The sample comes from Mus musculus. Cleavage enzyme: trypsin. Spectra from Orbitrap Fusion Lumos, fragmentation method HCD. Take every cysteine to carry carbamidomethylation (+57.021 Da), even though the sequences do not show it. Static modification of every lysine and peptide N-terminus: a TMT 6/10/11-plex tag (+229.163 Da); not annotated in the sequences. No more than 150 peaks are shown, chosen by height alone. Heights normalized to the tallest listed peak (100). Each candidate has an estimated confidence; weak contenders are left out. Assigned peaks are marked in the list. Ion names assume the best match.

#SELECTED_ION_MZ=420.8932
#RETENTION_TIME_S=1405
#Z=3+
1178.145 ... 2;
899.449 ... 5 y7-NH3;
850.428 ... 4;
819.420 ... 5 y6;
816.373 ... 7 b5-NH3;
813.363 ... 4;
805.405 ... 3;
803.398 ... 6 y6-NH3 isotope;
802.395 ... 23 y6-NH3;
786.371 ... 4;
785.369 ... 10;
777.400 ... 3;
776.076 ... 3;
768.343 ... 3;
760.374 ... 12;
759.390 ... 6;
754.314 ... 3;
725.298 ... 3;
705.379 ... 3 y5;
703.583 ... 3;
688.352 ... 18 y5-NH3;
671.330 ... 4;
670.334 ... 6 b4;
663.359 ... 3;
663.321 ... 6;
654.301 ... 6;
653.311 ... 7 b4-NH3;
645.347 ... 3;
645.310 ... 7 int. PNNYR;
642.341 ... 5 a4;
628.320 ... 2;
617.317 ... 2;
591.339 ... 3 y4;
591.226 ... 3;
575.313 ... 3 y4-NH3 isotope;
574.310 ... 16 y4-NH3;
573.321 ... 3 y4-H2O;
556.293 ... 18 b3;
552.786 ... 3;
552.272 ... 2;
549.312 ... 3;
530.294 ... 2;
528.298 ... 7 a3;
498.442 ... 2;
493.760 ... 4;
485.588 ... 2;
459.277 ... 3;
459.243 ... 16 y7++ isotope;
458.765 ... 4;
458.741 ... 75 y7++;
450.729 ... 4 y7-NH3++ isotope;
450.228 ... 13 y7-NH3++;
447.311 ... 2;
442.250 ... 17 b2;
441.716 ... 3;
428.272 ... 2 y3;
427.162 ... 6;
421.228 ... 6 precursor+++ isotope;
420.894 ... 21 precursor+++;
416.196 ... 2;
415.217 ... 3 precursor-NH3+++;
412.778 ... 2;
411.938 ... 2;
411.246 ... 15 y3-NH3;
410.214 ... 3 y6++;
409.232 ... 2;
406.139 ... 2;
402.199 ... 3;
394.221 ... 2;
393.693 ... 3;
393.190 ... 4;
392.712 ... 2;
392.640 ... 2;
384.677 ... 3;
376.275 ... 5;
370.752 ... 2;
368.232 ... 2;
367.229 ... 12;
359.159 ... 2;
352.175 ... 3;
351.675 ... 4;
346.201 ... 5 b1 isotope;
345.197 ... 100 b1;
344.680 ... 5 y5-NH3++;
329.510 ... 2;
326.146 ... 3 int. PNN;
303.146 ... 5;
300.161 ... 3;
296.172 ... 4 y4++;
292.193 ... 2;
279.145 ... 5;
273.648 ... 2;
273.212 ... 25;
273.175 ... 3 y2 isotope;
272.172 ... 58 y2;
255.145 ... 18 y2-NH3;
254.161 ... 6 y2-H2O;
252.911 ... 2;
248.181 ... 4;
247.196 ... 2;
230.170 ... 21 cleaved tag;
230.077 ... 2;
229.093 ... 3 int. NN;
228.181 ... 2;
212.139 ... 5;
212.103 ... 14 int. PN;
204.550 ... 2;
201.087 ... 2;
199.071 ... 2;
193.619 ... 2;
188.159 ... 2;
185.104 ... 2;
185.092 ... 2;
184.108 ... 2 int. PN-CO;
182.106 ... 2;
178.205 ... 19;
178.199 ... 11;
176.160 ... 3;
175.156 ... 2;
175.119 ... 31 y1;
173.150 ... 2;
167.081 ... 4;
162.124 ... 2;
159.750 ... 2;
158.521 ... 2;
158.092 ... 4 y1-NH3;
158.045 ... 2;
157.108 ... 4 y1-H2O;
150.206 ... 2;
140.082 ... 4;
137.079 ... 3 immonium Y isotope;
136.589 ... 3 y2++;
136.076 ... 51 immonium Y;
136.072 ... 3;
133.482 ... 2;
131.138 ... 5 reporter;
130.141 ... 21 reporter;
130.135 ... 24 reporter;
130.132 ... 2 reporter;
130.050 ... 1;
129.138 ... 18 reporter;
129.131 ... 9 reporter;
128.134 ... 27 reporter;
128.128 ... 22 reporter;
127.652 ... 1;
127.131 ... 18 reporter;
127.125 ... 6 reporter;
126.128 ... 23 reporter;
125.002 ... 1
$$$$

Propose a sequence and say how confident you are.
  DPNNYRPR (99%)